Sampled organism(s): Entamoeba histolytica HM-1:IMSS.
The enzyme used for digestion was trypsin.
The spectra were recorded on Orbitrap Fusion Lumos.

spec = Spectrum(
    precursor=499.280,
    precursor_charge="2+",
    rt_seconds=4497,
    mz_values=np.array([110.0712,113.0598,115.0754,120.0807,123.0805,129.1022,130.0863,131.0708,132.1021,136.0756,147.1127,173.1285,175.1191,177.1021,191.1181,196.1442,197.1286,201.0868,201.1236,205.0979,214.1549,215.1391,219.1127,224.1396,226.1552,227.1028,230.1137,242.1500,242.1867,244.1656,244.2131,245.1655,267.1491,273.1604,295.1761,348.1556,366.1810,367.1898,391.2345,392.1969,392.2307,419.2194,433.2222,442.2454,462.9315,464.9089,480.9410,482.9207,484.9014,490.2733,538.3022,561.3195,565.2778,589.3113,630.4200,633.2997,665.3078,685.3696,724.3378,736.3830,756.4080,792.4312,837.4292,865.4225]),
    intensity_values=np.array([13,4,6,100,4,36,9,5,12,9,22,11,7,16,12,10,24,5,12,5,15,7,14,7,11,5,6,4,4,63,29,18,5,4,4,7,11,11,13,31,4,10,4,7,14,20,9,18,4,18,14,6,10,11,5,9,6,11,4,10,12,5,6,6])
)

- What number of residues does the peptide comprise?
  The peptide has 8 residues.

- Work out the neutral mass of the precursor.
  It comes to 996.545 Da, via (m/z − 1.00728) × 2.

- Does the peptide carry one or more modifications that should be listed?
  No modifications to list.

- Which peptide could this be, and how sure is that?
  QLAFFFPK (0.99)

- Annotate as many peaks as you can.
  F immonium at 120.0807; y1-H2O at 129.1022; y1-NH3 at 130.0863; y1 at 147.1127; a2 at 214.1549; b2-H2O at 224.1396; y2-H2O at 226.1552; b2 at 242.1500; y2 at 244.1656; b3-H2O at 295.1761; AFF internal at 366.1810; y3 at 391.2345; FFP internal at 392.1969; b4-H2O at 442.2454; prec-H2O++ at 490.2733; y4 at 538.3022; b5-H2O at 589.3113; y5 at 685.3696; b6-H2O at 736.3830; y6 at 756.4080

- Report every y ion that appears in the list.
  y1, y2, y3, y4, y5 and y6.